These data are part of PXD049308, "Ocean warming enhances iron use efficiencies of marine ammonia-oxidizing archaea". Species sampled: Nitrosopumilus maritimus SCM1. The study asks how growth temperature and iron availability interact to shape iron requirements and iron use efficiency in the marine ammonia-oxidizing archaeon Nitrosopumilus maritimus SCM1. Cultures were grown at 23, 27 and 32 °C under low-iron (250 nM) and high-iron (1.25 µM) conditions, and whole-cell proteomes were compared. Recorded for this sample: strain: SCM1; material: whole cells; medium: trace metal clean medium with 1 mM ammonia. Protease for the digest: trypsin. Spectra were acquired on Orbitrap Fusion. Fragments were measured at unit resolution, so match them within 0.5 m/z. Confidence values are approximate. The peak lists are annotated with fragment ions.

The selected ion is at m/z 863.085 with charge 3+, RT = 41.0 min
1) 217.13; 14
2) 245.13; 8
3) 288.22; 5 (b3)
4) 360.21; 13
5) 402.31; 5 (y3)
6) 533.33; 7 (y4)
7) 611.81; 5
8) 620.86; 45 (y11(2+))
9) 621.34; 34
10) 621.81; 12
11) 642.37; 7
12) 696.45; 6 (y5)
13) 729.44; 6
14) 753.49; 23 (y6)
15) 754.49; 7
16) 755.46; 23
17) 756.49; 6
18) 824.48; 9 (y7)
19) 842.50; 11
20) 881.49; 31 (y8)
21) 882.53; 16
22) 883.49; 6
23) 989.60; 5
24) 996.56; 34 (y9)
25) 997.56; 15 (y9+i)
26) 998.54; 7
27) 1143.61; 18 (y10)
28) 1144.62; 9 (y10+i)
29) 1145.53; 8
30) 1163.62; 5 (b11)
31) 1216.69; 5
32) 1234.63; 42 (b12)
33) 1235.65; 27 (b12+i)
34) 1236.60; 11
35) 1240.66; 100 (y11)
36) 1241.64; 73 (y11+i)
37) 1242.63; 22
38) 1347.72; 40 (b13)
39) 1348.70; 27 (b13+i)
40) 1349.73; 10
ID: GVMAFSPDKETAIPFDGAGYMLNR
Probability: 0.99
Close rivals: none
Modified residues: none
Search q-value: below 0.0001
Protein match: Geranylgeranyl reductase (Nmar_1514, A9A4V6)
Residues: 84-107
Species: Nitrosopumilus maritimus
Residues whose order the peaks leave open: G1-M3, A4-T11, L22-R24